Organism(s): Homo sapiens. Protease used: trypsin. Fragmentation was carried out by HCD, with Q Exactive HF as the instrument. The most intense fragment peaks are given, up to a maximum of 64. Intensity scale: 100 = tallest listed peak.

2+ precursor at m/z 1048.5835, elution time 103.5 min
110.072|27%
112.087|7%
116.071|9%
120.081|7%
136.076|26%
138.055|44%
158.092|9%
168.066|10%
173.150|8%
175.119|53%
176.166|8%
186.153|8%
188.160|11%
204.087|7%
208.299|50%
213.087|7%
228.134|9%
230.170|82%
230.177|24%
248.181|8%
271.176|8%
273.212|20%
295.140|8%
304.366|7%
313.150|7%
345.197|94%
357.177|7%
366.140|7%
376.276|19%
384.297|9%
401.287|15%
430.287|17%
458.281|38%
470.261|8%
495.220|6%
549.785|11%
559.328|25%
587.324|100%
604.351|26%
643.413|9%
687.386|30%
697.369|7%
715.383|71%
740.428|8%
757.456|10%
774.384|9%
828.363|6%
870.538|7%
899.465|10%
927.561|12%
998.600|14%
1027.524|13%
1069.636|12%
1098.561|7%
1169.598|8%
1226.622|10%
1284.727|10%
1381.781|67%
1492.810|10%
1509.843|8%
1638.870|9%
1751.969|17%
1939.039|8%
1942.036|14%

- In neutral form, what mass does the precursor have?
  M = (m/z − 1.00728) × 2 = 2095.152 Da.

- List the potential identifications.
  (tmt)-DLEQPSQAAGINLEIIR
Match confidence: 0.99

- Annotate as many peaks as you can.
  175.119: y1, 401.287: y3, 643.413: y5, 757.456: y6, 870.538: y7, 927.561: y8, 998.600: y9, 1069.636: y10, 1284.727: y12, 1381.781: y13, 1509.843: y14, 1638.870: y15, 1751.969: y16, 345.197: b1, 458.281: b2, 587.324: b3, 715.383: b4, 899.465: b6, 1027.524: b7, 1098.561: b8, 1169.598: b9, 1226.622: b10, 158.092: y1-NH3, 271.176: y2-NH3, 740.428: y6-NH3, 1492.810: y14-NH3, 697.369: b4-H2O, 430.287: a2, 559.328: a3, 687.386: a4, 228.134: IN internal, 295.140: QPS-H2O internal, 313.150: QPS internal, 357.177: NLE internal, 470.261: INLE internal, 112.087: imm. R-NH3, 230.170: whole tag

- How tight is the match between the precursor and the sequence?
  Compared with the calculated m/z (1048.5811), the error amounts to +2.3 ppm.

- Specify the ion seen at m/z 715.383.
  Ion b4 is the peak at m/z 715.383: the first 4 residues (DLEQ), charge 1+.

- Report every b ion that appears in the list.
  b1, b2, b3, b4, b6, b7, b8, b9 and b10.

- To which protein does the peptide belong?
  Inverted formin-2 (INF2, Q27J81), residues 821 to 837.